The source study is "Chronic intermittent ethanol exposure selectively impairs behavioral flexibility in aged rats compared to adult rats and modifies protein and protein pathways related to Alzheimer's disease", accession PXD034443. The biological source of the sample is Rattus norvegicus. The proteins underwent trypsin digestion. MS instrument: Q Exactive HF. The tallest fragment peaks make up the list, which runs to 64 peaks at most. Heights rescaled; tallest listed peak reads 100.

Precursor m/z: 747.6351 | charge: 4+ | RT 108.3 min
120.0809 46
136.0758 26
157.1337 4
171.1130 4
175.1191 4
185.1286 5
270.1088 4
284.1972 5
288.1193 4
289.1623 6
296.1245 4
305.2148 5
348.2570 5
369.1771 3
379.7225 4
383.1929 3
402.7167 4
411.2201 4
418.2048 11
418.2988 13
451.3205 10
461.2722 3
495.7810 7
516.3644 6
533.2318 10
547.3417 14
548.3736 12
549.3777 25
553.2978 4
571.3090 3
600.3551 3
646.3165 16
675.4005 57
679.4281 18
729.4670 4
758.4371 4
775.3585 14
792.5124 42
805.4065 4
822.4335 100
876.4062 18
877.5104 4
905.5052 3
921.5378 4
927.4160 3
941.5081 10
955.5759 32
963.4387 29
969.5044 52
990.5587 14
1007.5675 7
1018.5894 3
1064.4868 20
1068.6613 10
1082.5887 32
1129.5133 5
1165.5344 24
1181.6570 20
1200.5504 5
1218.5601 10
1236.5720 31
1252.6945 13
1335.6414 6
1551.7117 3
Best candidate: (+304.21)-LEQM(+15.99)FLVALADTVATTSTELDENR [0.99]
Modifications: a TMTpro tag on the N-terminus and oxidation on M4
Theoretical neutral mass: 2986.5130 Da
Matched intensity: 69%
Bond coverage: 21 of 23
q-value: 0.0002
From protein: Dmx-like 2 (Dmxl2, F1M3W5)
Measured neutral mass: 2986.511 Da
Stretches of unproven order: L9-A10, D11-T12
Peak annotations: 175.1191 = y1, 289.1623 = y2, 418.2048 = y3, 533.2318 = y4, 646.3165 = y5, 775.3585 = y6, 876.4062 = y7, 963.4387 = y8, 1064.4868 = y9, 1165.5344 = y10, 1236.5720 = y11, 1335.6414 = y12, 1551.7117 = y14, 418.2988 = b1, 547.3417 = b2, 675.4005 = b3, 822.4335 = b4, 969.5044 = b5, 1082.5887 = b6, 1181.6570 = b7, 1252.6945 = b8, 1218.5601 = y11-H2O, 758.4371 = b4-CH4SO, 805.4065 = b4-NH3, 905.5052 = b5-CH4SO, 1018.5894 = b6-CH4SO, 941.5081 = a5, 157.1337 = internal AL-CO, 171.1130 = internal VA, 185.1286 = internal AL, 270.1088 = internal ADT-H2O, 284.1972 = internal LVA, 288.1193 = internal ADT, 120.0809 = immonium F, 305.2148 = intact tag